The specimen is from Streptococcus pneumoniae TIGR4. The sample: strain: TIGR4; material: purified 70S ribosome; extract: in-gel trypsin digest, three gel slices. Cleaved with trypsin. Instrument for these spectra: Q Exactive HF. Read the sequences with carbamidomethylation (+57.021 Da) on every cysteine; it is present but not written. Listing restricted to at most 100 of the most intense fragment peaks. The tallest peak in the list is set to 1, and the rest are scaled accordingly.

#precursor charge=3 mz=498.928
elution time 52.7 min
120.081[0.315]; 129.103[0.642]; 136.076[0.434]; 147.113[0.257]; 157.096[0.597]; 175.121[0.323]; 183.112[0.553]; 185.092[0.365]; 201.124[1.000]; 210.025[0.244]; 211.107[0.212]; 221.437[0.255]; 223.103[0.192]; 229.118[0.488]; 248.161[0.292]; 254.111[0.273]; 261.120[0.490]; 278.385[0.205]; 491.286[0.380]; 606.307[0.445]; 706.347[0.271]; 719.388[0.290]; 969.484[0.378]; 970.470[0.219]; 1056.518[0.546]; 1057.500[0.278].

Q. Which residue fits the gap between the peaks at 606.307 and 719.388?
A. With a residue mass of 113.084, leucine or isoleucine (L/I) matches the gap of 113.081.

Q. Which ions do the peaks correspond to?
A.
147.113: y(1)
248.161: y(2)
491.286: y(4)
606.307: y(5)
719.388: y(6)
969.484: y(8)
1056.518: y(9)
229.118: b(2)
129.103: y(1)-H2O
211.107: b(2)-H2O
201.124: a(2)
157.096: internal PS-CO
185.092: internal PS
136.076: Imm-Y

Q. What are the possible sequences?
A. EVIPSSYLDDKTK
Estimated confidence: 0.99

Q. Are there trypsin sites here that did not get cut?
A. It contains 1, located after K11.

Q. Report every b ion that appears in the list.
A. b2.

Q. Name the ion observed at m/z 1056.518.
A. m/z 1056.518 is due to y(9), that is, the last 9 residues (SSYLDDKTK), charge 1+.